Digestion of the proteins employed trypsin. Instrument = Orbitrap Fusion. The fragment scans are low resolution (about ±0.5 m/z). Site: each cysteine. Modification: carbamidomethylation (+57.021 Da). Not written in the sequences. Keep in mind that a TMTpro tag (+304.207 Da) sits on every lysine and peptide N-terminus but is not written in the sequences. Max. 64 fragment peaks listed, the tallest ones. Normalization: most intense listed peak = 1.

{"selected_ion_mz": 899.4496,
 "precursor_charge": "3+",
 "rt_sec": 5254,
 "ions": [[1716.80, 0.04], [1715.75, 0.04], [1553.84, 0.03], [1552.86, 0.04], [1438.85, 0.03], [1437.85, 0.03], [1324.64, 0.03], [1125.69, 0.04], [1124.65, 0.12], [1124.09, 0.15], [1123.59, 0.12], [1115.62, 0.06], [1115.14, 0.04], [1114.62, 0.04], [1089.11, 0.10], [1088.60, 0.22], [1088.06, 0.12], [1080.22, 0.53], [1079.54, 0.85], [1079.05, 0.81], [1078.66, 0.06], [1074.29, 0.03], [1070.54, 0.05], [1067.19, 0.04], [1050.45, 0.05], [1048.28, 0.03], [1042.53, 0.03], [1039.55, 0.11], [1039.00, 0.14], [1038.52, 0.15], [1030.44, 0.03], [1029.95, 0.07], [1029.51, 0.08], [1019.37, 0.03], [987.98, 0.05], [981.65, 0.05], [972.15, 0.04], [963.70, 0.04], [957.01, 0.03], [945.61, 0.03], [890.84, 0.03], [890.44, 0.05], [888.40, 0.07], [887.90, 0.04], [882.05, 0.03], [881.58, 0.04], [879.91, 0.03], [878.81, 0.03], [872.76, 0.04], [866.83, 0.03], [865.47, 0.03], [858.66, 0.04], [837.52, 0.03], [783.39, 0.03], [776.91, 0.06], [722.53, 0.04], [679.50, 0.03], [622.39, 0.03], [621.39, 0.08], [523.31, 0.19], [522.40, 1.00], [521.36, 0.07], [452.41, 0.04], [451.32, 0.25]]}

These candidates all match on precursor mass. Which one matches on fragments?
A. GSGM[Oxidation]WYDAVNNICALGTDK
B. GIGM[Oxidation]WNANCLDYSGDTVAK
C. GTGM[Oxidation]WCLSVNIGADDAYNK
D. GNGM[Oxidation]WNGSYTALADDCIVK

B
Matching b and y ions: 3 for A, 13 for B, 3 for C and 5 for D.

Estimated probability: 0.99
Peak assignments:
y2: 522.40
b17-H2O 2+: 1079.05
y1: 451.32
y2 13C: 523.31
b16 2+: 1038.52
b17 2+: 1088.06
b18 2+: 1123.59
y3: 621.39
b16-H2O 2+: 1029.51
b11 2+: 776.91
y7: 981.65
b7: 1050.45
b15 2+: 987.98
b12: 1715.75
b18-H2O 2+: 1114.62
y4: 722.53
b12 13C: 1716.80
y1 13C: 452.41
b11: 1552.86
b9: 1324.64
b11 13C: 1553.84
b4: 679.50
y5: 837.52
y3 13C: 622.39
b5: 865.47